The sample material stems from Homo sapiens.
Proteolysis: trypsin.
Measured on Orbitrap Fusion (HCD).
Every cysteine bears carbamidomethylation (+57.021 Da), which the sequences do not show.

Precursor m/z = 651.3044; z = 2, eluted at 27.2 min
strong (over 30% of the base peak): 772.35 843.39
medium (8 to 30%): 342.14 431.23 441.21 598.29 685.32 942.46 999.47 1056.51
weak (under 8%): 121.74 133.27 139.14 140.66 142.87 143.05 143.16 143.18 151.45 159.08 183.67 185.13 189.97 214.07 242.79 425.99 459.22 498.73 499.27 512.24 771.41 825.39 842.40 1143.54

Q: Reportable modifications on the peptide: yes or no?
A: Yes, it carries a heavy SILAC label on R14.

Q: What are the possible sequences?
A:
1. TGSGGVASSSESNR[+6.0201], almost certain, 99%

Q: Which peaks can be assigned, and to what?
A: 159.08 b2 | 342.14 b5-18 | 441.21 b6-18 | 459.22 b6 | 512.24 b7-18 | 598.29 y5 | 685.32 y6 | 772.35 y7 | 825.39 y8-18 | 843.39 y8 | 942.46 y9 | 999.47 y10 | 1056.51 y11 | 1143.54 y12